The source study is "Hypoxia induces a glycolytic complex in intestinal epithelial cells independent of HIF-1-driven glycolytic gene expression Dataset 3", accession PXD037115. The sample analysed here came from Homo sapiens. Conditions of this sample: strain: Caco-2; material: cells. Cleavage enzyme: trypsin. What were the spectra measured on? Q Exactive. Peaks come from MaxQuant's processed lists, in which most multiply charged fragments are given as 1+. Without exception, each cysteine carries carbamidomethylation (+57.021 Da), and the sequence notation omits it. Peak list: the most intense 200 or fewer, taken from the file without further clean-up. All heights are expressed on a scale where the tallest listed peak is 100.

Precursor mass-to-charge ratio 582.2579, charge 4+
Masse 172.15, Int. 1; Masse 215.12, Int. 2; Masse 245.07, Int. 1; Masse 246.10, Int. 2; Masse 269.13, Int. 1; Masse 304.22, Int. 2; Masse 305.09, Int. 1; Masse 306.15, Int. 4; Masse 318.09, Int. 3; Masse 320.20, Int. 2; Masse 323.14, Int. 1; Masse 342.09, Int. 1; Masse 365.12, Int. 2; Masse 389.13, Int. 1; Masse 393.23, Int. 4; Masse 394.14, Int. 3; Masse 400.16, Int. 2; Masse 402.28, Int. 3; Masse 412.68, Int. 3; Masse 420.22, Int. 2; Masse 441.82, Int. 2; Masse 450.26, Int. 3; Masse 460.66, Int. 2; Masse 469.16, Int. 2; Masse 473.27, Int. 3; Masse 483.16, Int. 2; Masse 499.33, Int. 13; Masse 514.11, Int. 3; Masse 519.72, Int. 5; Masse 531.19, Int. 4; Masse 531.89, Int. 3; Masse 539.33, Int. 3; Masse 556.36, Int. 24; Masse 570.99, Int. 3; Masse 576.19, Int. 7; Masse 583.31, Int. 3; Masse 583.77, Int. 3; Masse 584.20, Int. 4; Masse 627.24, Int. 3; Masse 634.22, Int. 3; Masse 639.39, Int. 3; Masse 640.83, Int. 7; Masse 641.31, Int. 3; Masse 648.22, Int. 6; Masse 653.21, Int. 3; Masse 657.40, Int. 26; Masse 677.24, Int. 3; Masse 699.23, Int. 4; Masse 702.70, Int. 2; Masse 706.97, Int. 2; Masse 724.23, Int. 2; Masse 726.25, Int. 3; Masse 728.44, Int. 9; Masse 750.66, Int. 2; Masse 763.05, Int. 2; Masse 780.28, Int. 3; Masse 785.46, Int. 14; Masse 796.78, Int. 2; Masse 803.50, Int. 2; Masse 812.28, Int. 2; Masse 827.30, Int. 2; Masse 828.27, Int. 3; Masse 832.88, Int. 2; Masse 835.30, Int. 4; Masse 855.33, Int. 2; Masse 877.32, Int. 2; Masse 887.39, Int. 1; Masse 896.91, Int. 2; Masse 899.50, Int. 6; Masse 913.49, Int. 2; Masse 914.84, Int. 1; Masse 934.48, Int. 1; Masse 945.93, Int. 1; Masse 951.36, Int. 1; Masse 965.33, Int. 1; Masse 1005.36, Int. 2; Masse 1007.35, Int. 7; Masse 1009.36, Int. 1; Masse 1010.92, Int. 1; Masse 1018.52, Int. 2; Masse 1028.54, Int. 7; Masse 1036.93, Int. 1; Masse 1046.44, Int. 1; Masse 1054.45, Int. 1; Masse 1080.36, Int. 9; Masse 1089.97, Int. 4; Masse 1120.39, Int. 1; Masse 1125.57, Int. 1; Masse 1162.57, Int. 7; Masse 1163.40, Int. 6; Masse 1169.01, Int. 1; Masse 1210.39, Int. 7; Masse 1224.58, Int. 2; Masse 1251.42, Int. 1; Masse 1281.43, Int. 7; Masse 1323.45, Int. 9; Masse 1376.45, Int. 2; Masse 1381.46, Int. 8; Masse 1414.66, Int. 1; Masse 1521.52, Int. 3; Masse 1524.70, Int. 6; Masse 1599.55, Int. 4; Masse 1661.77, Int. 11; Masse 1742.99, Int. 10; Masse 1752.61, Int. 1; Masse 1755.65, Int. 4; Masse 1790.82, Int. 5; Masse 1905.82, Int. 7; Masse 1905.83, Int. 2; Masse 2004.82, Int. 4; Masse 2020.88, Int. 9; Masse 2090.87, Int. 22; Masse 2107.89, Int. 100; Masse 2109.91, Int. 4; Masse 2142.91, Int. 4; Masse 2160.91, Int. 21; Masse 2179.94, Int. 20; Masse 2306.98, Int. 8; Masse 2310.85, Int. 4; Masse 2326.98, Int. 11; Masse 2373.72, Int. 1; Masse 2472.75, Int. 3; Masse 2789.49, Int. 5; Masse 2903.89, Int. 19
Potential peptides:
1. FASDDEHDEHDENGATGPVKR: very strong, 99%
Calculated mass: 2324.9894 Da
Mass error: +5.6 ppm
Matched intensity: 51%
Backbone bonds with an ion: 16 of 20
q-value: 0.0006
What each peak is: 245.07 is internal DE, 306.15 is b_3+, 318.09 is internal SDD, 320.20 is y_6-H2O++, 389.13 is internal ASDD, 393.23 is y_8++, 402.28 is y_3+, 450.26 is y_9++, 499.33 is y_4+, 539.33 is y_5-NH3+, 556.36 is y_5+, 639.39 is y_6-H2O+, 640.83 is y_12++, 657.40 is y_6+, 728.44 is y_7+, 785.46 is y_8+, 835.30 is b_15++, 877.32 is b_16-NH3++, 887.39 is y_16-NH3++, 899.50 is y_9+, 1010.92 is y_18++, 1028.54 is y_10+, 1054.45 is y_19++, 1089.97 is y_20++, 1125.57 is y_11-H2O+, 1524.70 is y_14+, 1661.77 is y_15+, 1752.61 is b_16-H2O+, 1790.82 is y_16+, 1905.83 is y_17+, 2020.88 is y_18+, 2090.87 is y_19-NH3+, 2107.89 is y_19+, 2160.91 is y_20-H2O+